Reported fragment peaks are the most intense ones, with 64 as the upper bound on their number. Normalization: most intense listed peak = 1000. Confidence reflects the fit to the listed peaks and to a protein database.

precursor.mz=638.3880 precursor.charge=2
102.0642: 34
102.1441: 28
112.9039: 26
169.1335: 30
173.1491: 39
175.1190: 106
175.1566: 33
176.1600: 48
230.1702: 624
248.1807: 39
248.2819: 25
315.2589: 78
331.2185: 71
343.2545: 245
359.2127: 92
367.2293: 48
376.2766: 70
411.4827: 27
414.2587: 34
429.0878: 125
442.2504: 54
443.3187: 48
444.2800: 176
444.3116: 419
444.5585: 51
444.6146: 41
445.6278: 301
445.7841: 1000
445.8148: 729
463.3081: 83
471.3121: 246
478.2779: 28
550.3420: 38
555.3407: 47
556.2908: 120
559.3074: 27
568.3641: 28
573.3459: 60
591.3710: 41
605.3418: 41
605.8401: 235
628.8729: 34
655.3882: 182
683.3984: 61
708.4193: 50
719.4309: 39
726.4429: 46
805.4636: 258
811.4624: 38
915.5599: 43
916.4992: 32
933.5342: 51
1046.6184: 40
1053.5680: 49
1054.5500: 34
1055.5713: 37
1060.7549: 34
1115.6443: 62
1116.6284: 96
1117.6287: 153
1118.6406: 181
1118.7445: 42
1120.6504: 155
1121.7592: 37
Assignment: (+229.16)-LQPASSSK(+229.16)
Match probability: 0.99
PTMs: a TMT 6/10/11-plex tag on the N-terminus and a TMT 6/10/11-plex tag on K8
Molecular formula: C50[13C]8H100N12[15N]2O17
Theoretical neutral mass: 1274.7600 Da
Precursor mass error: +1.1 ppm
Share of listed intensity explained: 26%
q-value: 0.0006
Peak labels:
ion	m/z
whole tag	230.17
y6	805.46
b2	471.31
b1	343.25
y2	463.31
a1	315.26
y1	376.28
y7	933.53
y5	708.42
a2	443.32
b5	726.44
y3	550.34
y7-NH3	916.50
b3	568.36

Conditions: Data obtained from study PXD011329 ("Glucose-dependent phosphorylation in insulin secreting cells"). The material is from Rattus norvegicus. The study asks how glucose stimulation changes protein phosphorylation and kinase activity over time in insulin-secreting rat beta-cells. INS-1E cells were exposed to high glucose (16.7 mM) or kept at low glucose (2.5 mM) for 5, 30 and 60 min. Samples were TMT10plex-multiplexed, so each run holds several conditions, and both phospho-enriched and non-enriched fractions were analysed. The digestion used trypsin. Data acquired on LTQ Orbitrap Elite.